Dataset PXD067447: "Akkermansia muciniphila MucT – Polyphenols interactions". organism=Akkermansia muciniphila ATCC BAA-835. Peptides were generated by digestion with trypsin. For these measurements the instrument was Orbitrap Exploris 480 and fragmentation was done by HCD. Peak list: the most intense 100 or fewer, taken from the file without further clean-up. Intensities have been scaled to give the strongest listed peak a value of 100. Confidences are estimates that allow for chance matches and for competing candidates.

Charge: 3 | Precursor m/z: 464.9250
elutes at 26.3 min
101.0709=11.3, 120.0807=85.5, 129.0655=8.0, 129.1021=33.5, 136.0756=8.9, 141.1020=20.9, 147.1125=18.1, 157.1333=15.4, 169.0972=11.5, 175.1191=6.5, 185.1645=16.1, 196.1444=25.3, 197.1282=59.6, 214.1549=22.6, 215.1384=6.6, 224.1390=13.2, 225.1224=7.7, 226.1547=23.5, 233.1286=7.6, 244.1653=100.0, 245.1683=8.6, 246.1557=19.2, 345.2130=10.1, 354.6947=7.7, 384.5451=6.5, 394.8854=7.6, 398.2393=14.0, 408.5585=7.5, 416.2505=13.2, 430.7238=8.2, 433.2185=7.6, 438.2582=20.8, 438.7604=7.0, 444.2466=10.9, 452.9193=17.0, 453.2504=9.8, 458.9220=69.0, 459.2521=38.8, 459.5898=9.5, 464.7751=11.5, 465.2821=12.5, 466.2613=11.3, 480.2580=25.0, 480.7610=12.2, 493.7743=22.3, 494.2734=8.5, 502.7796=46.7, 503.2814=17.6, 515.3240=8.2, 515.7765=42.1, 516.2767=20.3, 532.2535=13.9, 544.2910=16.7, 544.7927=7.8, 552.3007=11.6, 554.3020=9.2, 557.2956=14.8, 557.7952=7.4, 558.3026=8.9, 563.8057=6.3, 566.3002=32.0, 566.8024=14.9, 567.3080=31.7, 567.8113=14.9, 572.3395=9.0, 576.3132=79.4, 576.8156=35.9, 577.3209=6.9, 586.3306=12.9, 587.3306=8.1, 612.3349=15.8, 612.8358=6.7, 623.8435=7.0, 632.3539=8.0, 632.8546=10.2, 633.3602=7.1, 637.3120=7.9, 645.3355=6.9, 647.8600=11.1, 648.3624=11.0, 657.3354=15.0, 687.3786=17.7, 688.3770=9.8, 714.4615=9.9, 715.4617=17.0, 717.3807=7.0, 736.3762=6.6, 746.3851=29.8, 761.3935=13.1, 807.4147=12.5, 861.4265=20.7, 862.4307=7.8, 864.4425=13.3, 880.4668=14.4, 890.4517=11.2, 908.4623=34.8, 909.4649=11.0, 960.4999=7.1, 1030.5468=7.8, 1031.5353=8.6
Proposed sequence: QLFERFGVATPK (almost certain, 99%)
Mods: none; Monoisotopic mass: 1391.7561 Da; Mass error: -2.1 ppm; Explained intensity: 57%; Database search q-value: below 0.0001; Species: Akkermansia muciniphila; Measured neutral mass: 1391.753 Da
Peak annotations:
a(1)	101.07
imm F	120.08
y(1)-H2O	129.10
y(1)	147.11
a(2)	214.15
b(2)-H2O	224.14
b(2)-NH3	225.12
y(2)-H2O	226.15
y(2)	244.17
y(2) iso1	245.17
y(3)	345.21
y(10)³⁺	384.55
y(4)-H2O	398.24
y(4)	416.25
b(7)-H2O²⁺	430.72
int(FER)	433.22
y(8)²⁺	438.26
y(8)²⁺ iso1	438.76
precursor-H2O³⁺	458.92
precursor-H2O³⁺ iso1	459.25
precursor-H2O³⁺ iso2	459.59
b(8)-H2O²⁺	480.26
b(8)-H2O²⁺ iso1	480.76
y(9)-H2O²⁺	493.77
y(9)-H2O²⁺ iso1	494.27
y(9)²⁺	502.78
y(9)²⁺ iso1	503.28
y(5)	515.32
b(9)-H2O²⁺	515.78
b(9)-H2O²⁺ iso1	516.28
b(10)-H2O²⁺	566.30
b(10)-H2O²⁺ iso1	566.80
y(6)	572.34
y(10)²⁺	576.31
y(10)²⁺ iso1	576.82
y(10)²⁺ iso2	577.32
y(11)²⁺	632.85
y(11)²⁺ iso1	633.36
b(5)-NH3	657.34
b(7)-NH3	861.43
b(7)-NH3 iso1	862.43
b(8)-NH3	960.50
b(9)-H2O	1030.55
b(9)-NH3	1031.54